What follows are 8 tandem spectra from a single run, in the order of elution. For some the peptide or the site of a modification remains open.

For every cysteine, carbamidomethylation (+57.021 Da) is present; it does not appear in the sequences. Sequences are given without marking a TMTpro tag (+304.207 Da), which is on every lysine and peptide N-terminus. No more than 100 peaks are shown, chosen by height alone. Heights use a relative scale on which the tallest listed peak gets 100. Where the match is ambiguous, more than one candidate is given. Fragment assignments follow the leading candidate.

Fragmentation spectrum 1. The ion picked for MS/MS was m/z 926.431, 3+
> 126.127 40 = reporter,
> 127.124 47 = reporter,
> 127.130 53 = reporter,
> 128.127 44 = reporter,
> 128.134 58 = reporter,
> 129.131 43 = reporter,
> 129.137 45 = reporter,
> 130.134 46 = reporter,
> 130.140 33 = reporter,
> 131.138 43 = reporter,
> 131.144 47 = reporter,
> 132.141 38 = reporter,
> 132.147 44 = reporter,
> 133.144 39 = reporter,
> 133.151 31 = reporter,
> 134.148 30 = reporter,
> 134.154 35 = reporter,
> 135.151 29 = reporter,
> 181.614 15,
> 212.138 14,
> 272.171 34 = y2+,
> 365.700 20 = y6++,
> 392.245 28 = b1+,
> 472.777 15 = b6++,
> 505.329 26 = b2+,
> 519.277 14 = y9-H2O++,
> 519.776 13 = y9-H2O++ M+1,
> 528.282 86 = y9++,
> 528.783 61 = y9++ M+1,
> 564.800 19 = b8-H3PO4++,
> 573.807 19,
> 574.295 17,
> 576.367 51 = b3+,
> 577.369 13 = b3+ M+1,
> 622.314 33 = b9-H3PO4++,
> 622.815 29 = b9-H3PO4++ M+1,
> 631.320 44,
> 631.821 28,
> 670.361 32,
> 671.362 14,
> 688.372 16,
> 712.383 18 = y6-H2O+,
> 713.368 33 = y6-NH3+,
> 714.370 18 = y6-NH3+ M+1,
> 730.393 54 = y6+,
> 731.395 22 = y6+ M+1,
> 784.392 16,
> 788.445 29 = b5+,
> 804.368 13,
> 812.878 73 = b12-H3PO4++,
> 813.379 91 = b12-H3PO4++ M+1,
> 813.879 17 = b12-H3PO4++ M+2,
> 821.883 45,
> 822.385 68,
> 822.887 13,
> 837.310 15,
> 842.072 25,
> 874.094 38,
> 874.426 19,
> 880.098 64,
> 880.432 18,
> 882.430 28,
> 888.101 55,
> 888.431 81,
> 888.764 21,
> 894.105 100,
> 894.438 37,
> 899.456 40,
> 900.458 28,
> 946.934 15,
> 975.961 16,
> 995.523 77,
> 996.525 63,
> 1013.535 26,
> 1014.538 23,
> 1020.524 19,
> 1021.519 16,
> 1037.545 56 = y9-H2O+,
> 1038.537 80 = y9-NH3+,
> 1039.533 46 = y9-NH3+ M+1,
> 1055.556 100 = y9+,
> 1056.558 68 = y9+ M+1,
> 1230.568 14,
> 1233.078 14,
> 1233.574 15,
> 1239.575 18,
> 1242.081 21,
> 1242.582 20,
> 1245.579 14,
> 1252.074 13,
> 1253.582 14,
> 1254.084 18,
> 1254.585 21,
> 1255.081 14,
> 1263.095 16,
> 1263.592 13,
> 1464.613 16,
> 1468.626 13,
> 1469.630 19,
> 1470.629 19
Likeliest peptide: SLAPDRS(ph)DDEHDPLDNTSRPR [99%]
Formula: C104[13C]7H179N34[15N]2O45P
Explained intensity: 56%
Protein match: Unconventional myosin-XVIIIa (MYO18A, Q92614)
Protein positions: 2014-2034
Taxon: Homo sapiens
Residues whose order the peaks leave open: P4-D5, S7-D12, P13-D15, N16-R19, P20-R21

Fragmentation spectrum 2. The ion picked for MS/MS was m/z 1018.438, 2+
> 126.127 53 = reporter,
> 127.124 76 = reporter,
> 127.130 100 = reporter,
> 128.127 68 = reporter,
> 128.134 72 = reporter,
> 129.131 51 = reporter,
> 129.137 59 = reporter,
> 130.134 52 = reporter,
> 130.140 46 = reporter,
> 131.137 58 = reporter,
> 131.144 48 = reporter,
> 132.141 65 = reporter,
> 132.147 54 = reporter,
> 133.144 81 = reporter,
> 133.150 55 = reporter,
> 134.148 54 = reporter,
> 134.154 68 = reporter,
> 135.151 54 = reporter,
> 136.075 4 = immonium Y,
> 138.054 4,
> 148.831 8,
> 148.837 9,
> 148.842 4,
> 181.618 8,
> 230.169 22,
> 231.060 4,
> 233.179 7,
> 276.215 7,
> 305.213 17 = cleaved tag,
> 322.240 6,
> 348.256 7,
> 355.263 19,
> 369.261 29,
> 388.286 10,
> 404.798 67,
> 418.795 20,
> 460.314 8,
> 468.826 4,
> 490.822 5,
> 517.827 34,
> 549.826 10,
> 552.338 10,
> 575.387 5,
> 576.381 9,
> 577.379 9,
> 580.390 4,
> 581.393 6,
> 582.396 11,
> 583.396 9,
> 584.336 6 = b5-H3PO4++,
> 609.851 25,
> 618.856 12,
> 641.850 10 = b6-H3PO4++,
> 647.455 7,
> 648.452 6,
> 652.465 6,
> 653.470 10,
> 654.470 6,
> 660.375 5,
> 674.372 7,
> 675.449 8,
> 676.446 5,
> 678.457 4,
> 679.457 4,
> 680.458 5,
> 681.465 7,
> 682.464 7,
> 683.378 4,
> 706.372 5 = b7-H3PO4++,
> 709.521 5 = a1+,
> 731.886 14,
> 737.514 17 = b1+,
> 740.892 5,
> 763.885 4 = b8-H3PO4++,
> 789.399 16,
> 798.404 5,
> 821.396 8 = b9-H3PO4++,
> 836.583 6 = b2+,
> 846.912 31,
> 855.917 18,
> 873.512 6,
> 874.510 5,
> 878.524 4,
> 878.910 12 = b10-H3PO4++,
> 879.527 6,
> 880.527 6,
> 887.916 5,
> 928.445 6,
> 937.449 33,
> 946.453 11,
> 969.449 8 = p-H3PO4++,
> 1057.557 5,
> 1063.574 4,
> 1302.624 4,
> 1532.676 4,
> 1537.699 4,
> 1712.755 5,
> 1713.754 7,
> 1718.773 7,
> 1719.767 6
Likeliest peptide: KVM(ox)DS(ph)DEDDDY [90%]
Formula: C69[13C]14H129N14[15N]4O36PS
Explained intensity: 63%
Protein match: Programmed cell death protein 5 (PDCD5, O14737)
Protein positions: 115-125
Taxon: Homo sapiens
Residues whose order the peaks leave open: M3-Y11

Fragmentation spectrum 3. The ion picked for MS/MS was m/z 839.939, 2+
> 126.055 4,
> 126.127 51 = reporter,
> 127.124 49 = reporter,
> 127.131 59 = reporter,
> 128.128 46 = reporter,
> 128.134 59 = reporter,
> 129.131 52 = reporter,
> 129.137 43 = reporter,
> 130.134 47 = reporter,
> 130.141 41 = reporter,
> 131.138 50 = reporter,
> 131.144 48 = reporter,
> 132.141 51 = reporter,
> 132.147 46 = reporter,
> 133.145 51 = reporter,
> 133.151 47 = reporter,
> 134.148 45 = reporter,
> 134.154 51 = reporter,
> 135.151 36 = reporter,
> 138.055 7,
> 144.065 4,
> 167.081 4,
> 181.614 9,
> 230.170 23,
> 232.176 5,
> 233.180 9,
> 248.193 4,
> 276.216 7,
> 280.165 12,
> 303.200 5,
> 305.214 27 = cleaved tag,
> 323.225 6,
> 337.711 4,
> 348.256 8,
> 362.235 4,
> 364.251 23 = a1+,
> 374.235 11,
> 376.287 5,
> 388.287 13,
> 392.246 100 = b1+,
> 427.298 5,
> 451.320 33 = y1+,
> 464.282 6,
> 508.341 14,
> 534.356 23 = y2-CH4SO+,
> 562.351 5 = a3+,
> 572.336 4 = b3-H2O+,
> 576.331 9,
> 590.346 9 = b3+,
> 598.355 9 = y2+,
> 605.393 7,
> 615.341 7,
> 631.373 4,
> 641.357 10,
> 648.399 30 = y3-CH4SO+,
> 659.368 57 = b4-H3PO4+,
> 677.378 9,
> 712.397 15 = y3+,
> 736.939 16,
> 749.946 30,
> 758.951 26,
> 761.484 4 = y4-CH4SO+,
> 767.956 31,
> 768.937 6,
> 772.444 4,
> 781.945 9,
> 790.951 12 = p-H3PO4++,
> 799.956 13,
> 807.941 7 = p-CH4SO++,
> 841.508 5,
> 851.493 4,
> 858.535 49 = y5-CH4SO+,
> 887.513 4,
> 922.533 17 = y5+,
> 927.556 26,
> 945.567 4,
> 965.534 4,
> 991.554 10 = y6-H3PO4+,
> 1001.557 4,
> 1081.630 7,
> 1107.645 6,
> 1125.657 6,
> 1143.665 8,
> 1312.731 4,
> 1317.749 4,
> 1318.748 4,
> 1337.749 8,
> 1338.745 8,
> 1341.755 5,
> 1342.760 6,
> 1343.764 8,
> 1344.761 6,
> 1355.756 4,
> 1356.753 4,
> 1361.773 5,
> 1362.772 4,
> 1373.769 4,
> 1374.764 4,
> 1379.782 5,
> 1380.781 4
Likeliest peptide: SPTS(ph)PLNM(ox)K [99%]
Formula: C57[13C]14H122N13[15N]4O24PS
Explained intensity: 72%
Protein match: SWI/SNF-related matrix-associated actin-dependent regulator of chromatin subfamily A member 1 (SMARCA1, P28370)
Protein positions: 116-124
Taxon: Homo sapiens
Residues whose order the peaks leave open: P2-T3, P5-L6

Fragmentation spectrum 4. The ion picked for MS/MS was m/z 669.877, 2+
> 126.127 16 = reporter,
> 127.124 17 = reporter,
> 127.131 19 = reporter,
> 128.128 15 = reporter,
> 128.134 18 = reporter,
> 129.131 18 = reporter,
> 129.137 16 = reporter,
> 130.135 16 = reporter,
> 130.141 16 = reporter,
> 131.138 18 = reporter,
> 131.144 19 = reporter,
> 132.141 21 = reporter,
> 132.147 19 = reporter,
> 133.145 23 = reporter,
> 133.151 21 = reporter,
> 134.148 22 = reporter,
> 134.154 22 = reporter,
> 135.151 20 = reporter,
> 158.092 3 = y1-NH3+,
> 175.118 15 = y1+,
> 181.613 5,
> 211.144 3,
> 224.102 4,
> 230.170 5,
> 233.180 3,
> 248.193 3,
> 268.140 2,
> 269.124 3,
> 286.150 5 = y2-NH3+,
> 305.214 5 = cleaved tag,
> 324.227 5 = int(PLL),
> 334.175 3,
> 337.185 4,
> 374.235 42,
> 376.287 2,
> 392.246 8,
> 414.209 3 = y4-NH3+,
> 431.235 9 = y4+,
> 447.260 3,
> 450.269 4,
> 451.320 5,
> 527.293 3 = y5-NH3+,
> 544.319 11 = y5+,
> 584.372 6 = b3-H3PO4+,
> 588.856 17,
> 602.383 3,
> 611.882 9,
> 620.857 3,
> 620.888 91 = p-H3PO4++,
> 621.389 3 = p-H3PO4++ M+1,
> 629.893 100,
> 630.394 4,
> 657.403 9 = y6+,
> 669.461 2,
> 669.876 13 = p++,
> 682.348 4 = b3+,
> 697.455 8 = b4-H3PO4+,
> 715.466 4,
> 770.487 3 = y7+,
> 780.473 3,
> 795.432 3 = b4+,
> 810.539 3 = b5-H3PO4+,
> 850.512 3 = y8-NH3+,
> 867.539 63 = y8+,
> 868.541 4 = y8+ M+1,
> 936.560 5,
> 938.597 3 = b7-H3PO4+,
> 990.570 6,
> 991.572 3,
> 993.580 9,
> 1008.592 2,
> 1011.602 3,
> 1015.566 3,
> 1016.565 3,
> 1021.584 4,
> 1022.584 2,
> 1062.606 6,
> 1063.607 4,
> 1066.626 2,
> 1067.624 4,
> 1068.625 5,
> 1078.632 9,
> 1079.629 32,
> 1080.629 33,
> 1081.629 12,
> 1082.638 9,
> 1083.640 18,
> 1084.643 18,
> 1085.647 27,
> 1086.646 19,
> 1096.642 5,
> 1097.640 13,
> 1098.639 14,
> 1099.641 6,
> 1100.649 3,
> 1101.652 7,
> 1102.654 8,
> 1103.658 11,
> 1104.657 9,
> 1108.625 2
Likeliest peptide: S(ph)PLLLGAQR [99%]
Formula: C50[13C]7H101N14[15N]2O18P
Explained intensity: 52%
Protein match: Rho guanine nucleotide exchange factor 26 (ARHGEF26, Q96DR7)
Protein positions: 80-88
Taxon: Homo sapiens
Residues whose order the peaks leave open: G6-Q8

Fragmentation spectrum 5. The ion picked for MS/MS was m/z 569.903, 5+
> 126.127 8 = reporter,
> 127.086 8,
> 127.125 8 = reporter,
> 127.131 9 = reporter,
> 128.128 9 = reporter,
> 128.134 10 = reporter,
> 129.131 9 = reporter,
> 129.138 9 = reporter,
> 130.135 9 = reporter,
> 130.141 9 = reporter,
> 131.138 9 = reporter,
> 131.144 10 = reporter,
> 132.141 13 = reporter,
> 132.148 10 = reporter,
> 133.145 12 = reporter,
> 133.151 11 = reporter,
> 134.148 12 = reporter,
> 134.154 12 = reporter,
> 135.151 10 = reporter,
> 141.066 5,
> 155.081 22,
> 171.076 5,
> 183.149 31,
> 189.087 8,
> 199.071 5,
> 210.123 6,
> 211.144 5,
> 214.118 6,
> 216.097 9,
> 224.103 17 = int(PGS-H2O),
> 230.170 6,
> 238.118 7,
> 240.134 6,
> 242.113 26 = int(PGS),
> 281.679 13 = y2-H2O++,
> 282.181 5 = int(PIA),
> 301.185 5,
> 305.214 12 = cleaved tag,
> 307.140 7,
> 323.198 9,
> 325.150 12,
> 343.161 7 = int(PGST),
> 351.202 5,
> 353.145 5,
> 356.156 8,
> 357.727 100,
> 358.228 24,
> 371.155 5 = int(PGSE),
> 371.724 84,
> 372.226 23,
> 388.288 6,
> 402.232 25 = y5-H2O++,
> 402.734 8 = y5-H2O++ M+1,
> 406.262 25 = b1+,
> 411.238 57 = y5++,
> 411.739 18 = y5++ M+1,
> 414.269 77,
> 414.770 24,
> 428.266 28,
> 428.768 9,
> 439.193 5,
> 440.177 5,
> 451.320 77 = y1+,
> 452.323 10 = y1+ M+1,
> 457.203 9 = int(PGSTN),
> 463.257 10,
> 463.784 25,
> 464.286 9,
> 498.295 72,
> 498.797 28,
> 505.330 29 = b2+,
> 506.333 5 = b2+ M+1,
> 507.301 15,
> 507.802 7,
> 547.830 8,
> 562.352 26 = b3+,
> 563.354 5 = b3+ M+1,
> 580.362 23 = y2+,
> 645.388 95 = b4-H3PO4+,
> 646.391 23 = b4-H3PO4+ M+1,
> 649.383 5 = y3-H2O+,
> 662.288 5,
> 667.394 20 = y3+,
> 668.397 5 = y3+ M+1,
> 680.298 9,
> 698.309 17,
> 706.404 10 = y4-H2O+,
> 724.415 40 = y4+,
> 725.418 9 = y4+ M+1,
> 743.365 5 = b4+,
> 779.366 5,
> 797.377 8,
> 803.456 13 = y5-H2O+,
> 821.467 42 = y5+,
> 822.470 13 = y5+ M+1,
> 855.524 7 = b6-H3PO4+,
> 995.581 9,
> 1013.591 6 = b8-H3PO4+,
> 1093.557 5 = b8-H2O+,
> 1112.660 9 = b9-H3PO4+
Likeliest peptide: TVGT(ph)PIASVPGSTNTGTVPGSEK [99%]
Formula: C107[13C]14H204N27[15N]4O44P
Explained intensity: 53%
Protein match: 26S proteasome non-ATPase regulatory subunit 1 (PSMD1, Q99460)
Protein positions: 270-292
Taxon: Homo sapiens
Residues whose order the peaks leave open: P5-V18

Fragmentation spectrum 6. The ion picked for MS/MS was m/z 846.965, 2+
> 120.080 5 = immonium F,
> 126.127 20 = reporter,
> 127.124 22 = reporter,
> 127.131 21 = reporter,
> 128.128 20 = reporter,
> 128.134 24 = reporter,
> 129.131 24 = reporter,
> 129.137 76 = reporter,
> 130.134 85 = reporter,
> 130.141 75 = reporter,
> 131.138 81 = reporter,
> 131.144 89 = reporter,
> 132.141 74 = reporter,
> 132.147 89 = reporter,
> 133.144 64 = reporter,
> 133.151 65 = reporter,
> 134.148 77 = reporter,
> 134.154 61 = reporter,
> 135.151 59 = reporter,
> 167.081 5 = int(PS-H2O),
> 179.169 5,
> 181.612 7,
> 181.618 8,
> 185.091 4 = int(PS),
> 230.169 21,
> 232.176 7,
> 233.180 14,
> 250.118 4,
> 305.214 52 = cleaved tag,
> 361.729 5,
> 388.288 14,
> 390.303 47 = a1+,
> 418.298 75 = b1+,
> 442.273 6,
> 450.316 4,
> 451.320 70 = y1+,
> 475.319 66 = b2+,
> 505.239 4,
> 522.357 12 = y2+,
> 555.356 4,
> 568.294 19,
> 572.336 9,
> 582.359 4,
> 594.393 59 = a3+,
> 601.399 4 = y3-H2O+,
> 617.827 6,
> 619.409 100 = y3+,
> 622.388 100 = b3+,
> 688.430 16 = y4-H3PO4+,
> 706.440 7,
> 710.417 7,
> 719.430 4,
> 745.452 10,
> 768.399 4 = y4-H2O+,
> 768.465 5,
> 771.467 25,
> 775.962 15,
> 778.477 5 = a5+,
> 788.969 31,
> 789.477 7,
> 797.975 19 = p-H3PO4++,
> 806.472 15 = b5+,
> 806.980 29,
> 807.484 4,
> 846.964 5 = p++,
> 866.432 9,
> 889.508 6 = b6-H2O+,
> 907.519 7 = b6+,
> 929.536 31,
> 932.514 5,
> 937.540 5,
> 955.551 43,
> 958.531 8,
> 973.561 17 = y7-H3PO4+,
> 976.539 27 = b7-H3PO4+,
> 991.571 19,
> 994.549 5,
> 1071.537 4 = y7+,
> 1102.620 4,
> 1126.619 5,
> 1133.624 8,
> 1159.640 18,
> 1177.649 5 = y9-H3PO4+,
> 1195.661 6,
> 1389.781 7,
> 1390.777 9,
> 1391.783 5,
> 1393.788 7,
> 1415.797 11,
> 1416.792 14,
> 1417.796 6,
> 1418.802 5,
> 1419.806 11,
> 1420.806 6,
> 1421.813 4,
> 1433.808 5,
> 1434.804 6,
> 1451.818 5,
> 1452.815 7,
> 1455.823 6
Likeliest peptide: IGFPSTS(ph)PAK [98%]
Formula: C62[13C]14H124N13[15N]4O23P
Explained intensity: 75%
Protein match: CAP-Gly domain-containing linker protein 2 (CLIP2, Q9UDT6)
Protein positions: 288-297
Taxon: Homo sapiens
Residues whose order the peaks leave open: P4-S5

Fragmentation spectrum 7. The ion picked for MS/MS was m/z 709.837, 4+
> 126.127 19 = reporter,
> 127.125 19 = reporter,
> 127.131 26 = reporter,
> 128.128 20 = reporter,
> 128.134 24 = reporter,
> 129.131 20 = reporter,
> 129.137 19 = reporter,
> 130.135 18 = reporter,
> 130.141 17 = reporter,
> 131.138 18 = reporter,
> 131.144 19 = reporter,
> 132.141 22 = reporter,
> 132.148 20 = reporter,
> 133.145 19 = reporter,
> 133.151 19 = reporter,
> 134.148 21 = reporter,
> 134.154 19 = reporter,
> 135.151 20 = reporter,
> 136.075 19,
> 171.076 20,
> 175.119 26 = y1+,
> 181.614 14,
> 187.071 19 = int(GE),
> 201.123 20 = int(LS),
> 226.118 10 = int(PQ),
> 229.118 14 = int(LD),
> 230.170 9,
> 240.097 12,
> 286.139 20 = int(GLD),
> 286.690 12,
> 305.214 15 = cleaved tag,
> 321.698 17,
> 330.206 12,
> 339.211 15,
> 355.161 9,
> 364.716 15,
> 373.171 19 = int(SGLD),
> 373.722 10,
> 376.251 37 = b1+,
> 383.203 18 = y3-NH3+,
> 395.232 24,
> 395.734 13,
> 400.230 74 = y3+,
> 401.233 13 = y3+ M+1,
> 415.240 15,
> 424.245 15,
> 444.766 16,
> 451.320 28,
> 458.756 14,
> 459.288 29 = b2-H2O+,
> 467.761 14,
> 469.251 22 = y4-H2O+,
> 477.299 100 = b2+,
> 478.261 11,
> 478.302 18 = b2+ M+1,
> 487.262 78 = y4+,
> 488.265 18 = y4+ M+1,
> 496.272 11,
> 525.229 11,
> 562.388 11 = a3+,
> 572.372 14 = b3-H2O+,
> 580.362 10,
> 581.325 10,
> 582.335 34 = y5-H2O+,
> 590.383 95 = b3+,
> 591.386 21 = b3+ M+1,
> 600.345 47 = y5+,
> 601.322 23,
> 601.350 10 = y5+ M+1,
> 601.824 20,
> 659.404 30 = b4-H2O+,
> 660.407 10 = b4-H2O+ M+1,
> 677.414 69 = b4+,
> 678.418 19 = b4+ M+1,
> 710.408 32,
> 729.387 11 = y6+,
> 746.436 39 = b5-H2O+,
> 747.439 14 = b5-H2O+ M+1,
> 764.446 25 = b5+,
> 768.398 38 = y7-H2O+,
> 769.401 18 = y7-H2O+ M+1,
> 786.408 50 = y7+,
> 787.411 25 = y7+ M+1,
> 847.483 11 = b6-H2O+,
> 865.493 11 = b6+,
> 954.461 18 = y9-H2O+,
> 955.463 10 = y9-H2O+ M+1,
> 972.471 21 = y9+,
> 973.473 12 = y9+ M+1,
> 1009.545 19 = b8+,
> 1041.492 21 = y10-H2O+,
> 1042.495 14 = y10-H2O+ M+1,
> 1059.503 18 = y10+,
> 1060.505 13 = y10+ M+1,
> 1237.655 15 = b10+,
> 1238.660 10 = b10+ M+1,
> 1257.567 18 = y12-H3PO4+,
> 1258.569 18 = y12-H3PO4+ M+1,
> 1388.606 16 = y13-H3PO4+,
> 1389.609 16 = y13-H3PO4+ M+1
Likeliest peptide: ATLSSTSGLDLMS(ph)ESGEGEISPQR [75%]; else ATLSSTSGLDLMSES(ph)GEGEISPQR [20%]
The site of the modification is ambiguous.
Protein match: LIM domain only protein 7 (LMO7, Q8WWI1)
Protein positions: 1006-1029
Taxon: Homo sapiens

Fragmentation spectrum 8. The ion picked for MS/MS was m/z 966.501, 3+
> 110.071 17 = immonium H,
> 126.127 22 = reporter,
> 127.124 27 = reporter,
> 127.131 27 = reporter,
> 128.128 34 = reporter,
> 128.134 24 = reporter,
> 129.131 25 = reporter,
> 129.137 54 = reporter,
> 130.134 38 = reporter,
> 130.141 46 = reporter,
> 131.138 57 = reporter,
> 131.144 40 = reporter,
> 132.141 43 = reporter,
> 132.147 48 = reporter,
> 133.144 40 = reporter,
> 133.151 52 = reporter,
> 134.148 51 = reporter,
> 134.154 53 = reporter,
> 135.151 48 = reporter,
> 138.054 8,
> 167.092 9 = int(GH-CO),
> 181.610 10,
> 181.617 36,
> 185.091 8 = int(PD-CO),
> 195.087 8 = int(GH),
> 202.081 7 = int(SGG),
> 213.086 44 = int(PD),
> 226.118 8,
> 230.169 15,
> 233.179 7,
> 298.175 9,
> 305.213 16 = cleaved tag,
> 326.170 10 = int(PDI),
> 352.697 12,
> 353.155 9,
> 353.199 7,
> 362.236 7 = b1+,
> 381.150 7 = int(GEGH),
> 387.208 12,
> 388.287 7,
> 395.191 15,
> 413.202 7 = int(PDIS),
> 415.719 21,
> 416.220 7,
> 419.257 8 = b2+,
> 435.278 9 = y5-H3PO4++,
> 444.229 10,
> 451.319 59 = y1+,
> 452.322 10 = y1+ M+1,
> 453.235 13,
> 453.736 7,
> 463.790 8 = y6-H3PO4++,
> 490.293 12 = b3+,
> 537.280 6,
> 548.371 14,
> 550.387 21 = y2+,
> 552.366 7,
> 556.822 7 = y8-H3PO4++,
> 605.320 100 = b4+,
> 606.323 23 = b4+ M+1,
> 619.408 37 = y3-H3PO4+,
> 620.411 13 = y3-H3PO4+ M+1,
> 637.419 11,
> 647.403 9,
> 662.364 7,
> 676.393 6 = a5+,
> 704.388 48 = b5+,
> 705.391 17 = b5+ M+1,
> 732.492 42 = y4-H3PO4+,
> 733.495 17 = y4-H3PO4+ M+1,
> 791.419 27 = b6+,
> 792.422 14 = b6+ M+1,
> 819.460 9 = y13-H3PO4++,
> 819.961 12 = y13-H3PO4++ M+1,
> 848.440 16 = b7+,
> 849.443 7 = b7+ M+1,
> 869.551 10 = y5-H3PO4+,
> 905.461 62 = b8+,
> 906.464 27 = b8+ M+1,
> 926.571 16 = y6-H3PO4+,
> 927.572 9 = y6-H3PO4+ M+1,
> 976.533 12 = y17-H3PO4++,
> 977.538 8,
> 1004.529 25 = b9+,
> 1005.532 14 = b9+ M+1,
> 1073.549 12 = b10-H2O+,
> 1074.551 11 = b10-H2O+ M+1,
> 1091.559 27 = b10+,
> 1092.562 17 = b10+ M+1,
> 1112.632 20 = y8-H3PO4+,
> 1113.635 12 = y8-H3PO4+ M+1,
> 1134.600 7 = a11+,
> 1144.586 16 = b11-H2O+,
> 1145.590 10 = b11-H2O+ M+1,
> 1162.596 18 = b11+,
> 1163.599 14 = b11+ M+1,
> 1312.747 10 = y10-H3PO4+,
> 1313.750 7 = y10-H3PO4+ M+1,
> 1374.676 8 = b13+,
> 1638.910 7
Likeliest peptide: GGADVSGGVSAPDISLGEGHLS(ph)VK [99%]
Formula: C109[13C]14H204N29[15N]4O44P
Explained intensity: 86%
Protein match: Neuroblast differentiation-associated protein AHNAK (AHNAK, Q09666)
Protein positions: 5568-5591
Taxon: Homo sapiens
Residues whose order the peaks leave open: P12-D13, I14-S22

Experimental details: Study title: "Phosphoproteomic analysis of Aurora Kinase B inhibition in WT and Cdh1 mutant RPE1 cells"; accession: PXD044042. Material from Homo sapiens was analysed. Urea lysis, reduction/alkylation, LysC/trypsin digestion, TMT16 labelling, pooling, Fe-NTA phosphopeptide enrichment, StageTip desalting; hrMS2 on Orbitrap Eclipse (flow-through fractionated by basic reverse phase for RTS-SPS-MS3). Conditions of this sample: strain: RPE1; material: cells; tmt mix: wild type and Cdh1 mutant, barasertib and untreated. Digestion: trypsin. The instrument in this experiment was Orbitrap Eclipse; ions were fragmented by HCD.